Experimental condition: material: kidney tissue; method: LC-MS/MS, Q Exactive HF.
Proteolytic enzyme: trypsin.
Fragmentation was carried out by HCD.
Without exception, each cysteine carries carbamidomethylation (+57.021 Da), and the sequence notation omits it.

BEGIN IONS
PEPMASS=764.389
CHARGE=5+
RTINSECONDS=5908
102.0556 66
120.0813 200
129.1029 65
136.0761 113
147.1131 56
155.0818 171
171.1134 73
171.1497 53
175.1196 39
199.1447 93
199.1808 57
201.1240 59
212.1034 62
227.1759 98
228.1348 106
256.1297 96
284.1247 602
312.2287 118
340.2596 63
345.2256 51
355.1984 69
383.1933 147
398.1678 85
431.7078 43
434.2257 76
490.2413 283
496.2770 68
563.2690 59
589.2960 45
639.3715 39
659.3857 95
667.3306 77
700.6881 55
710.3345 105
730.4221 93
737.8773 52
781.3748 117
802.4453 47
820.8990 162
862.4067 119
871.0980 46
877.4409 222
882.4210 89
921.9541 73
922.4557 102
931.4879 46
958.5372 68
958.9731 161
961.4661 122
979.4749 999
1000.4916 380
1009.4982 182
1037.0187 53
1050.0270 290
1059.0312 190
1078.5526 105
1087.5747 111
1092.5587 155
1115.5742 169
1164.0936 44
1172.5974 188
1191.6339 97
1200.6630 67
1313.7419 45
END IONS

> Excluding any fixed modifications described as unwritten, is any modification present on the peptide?
No modification to report.

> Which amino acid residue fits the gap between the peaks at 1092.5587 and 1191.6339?
The separation is 99.0752, consistent with valine (V) at residue mass 99.0684.

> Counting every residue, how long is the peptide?
Number of residues: 35.

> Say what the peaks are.
- y1, 147.1131
- y4, 434.2257
- y5, 563.2690
- y6, 710.3345
- y7, 781.3748
- y8, 882.4210
- y9, 979.4749
- y9^2+, 490.2413
- y10, 1092.5587
- y11, 1191.6339
- y14^2+, 737.8773
- b2, 171.1134
- b15^2+, 820.8990
- b16^2+, 877.4409
- b17^2+, 958.9731
- b18^2+, 1009.4982
- b19^2+, 1059.0312
- b20^2+, 1115.5742
- b21^2+, 1172.5974
- y1-H2O, 129.1029
- y9-H2O, 961.4661
- b18-H2O^2+, 1000.4916
- b19-H2O^2+, 1050.0270
- internal-PG, 155.0818
- internal-TV, 201.1240
- internal-NP, 212.1034
- internal-LN, 228.1348
- internal-PGE, 284.1247
- internal-PGEV, 383.1933
- internal-NPGE, 398.1678
- internal-PGEVL, 496.2770
- imm(E), 102.0556
- imm(F), 120.0813
- imm(Y), 136.0761

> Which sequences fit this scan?
LGTIRPSSSVMNMHEIYTVLNPGEVLPTAFEASEK (99%)